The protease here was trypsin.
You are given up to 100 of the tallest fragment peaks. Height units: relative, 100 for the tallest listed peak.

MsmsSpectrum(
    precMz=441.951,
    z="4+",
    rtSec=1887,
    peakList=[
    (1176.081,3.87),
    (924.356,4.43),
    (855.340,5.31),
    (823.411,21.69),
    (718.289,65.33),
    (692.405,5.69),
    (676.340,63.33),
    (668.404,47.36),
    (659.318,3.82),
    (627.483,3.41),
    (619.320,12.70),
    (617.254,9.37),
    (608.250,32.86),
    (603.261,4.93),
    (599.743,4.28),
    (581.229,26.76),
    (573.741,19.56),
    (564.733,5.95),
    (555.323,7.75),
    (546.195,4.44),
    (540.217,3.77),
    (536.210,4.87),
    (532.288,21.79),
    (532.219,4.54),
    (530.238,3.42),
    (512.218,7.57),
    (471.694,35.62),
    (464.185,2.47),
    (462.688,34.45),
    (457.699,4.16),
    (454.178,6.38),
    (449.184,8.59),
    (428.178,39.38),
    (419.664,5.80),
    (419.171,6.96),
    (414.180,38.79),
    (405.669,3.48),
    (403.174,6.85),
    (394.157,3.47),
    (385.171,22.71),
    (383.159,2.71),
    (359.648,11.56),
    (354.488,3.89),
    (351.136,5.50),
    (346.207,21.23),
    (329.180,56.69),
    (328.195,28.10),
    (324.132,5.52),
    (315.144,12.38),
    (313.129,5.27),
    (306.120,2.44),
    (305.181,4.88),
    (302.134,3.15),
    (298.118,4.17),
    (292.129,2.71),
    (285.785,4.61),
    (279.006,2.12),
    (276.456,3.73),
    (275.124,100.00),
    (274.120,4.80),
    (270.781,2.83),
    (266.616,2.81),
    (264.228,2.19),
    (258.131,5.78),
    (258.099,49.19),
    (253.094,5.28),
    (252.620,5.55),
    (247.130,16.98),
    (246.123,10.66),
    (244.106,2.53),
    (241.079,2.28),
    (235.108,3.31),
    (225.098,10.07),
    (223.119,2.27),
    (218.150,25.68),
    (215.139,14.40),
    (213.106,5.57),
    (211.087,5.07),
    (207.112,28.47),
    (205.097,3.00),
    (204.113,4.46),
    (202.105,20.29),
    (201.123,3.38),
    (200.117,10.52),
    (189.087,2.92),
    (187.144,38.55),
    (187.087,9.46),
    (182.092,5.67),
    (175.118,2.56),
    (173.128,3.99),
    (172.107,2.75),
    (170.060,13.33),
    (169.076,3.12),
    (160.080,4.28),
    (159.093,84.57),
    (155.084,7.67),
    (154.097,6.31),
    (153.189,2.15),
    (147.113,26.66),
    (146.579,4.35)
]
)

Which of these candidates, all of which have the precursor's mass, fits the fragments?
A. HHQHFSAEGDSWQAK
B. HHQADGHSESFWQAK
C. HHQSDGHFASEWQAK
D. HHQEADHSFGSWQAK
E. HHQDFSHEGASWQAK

Candidate D.

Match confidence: high, 99%
Annotated peaks:
| m/z | ion |
|---|---|
| 147.113 | y1 |
| 218.150 | y2 |
| 346.207 | y3 |
| 532.288 | y4 |
| 619.320 | y5 |
| 676.340 | y6 |
| 823.411 | y7 |
| 275.124 | b2 |
| 266.616 | b4++ |
| 603.261 | b5 |
| 302.134 | b5++ |
| 718.289 | b6 |
| 359.648 | b6++ |
| 855.340 | b7 |
| 428.178 | b7++ |
| 285.785 | b7+++ |
| 471.694 | b8++ |
| 573.741 | b10++ |
| 617.254 | b11++ |
| 201.123 | y2-NH3 |
| 328.195 | y3-H2O |
| 329.180 | y3-NH3 |
| 258.131 | y4-NH3++ |
| 659.318 | y6-NH3 |
| 385.171 | b3-H2O |
| 351.136 | b6-NH3++ |
| 419.171 | b7-H2O++ |
| 419.664 | b7-NH3++ |
| 462.688 | b8-H2O++ |
| 564.733 | b10-H2O++ |
| 608.250 | b11-H2O++ |
| 247.130 | a2 |
| 205.097 | FG internal |
| 207.112 | SF-CO internal |
| 225.098 | HS internal |
| 235.108 | SF internal |
| 246.123 | SW-CO internal |
| 253.094 | DH internal |
| 274.120 | SW internal |
| 292.129 | SFG internal |
| 315.144 | WQ internal |
| 324.132 | ADH internal |
| 159.093 | imm(W) |